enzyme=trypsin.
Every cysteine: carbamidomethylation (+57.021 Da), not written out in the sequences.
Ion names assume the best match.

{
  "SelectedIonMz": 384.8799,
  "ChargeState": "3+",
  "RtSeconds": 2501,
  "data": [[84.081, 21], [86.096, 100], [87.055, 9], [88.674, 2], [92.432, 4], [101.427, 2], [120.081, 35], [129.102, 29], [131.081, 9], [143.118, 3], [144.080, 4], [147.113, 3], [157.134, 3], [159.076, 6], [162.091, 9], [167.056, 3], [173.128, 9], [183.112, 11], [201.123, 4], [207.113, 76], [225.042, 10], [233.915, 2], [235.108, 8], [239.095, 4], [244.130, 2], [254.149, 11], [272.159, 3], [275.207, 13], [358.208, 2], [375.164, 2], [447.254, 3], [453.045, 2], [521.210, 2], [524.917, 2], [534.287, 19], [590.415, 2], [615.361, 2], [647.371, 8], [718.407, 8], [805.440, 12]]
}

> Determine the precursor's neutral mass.
1151.618 Da [(m/z − 1.00728) × 3].

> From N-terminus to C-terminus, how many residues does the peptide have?
It has 11 residues.

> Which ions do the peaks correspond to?
86.096,Imm-L/I
207.113,a_2
120.081,Imm-F
129.102,y_1-H2O
84.081,Imm-K-NH3
534.287,y_5
275.207,y_2
805.440,y_8
254.149,internal LSA-H2O
183.112,internal LS-H2O
131.081,internal SA-CO
173.128,internal LS-CO
718.407,y_7
647.371,y_6
235.108,b_2
159.076,internal SA
201.123,internal LS
147.113,y_1
447.254,y_4
272.159,internal LSA
244.130,internal DK

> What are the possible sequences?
{"SFLSALSGDKK": "confident, 99%"}

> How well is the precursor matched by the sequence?
Theory gives m/z 384.8802; the error is then -0.7 ppm.